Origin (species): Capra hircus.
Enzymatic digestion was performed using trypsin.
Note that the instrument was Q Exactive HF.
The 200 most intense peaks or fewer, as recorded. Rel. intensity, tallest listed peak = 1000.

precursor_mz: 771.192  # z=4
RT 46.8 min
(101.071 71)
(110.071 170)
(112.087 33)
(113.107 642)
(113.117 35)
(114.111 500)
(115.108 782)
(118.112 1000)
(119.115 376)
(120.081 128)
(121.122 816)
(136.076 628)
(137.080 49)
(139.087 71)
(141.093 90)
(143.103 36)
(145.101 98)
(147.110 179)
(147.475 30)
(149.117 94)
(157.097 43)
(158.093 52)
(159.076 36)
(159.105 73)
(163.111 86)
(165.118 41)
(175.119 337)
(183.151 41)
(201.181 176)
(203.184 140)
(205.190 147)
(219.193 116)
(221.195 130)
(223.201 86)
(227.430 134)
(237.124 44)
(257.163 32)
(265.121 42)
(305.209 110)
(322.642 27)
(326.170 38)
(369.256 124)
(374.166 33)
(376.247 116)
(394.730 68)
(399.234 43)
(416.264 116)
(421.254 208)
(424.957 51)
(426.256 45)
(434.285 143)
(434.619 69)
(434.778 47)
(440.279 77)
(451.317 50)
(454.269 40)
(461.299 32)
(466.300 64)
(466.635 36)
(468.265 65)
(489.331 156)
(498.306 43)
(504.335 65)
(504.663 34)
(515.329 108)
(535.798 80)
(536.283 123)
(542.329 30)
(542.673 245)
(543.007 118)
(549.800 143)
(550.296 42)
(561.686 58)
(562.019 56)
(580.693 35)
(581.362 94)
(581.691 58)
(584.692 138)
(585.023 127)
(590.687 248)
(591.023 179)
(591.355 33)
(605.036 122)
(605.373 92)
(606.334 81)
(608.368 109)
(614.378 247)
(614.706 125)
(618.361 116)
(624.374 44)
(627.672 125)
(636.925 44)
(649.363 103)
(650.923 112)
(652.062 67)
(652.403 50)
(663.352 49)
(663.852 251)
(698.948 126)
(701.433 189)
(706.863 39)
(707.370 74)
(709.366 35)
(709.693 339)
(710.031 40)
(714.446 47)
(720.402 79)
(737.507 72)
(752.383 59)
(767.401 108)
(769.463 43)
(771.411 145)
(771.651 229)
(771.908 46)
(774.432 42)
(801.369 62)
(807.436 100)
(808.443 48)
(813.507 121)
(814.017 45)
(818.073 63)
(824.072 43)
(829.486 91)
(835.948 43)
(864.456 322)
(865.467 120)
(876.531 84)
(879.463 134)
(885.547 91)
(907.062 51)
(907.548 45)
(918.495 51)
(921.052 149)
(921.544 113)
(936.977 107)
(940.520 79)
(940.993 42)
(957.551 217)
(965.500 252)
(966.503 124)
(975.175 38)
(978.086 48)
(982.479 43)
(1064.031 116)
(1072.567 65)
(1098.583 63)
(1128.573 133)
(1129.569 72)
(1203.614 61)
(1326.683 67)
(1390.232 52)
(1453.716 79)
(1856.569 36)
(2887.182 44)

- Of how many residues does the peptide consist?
  The peptide has 20 residues.

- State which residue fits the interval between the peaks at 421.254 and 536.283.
  The residue matching the gap of 115.029 is aspartate (D), residue mass 115.027.

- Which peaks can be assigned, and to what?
  175.12 (y1) | 421.25 (y3) | 536.28 (y4) | 649.36 (y5) | 720.40 (y6) | 807.44 (y7) | 864.46 (y8) | 965.50 (y9) | 1128.57 (y10) | 737.51 (b1) | 369.26 (b1++) | 434.78 (b2++) | 650.92 (b3++) | 434.29 (b3+++) | 504.34 (b5+++) | 813.51 (b6++) | 542.67 (b6+++) | 561.69 (b7+++) | 885.55 (b8++) | 590.69 (b8+++) | 921.05 (b9++) | 614.38 (b9+++) | 652.06 (b10+++) | 158.09 (y1-NH3) | 257.16 (y2-NH3) | 1098.58 (y18-H2O++) | 876.53 (b8-H2O++) | 326.17 (int(PLD)) | 112.09 (immonium R-NH3) | 136.08 (immonium Y) | 305.21 (whole tag) | 113.11 (reporter) | 113.12 (reporter) | 114.11 (reporter) | 115.11 (reporter) | 118.11 (reporter) | 119.12 (reporter) | 121.12 (reporter) | 137.08 (immonium Y iso1) | 434.62 (b3+++ iso1) | 543.01 (b6+++ iso1) | 562.02 (b7+++ iso1) | 591.02 (b8+++ iso1) | 591.36 (b8+++ iso2) | 808.44 (y7 iso1) | 865.47 (y8 iso1) | 966.50 (y9 iso1) | 1129.57 (y10 iso1)

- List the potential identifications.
  (itraq8)-K(itraq8)MK(itraq8)PLDGSALYTGSALDFVR, 99%

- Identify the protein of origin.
  Collagen alpha-3(VI) chain (A0A8C2RV80), residues 513 to 532 (shared; other genes: 8).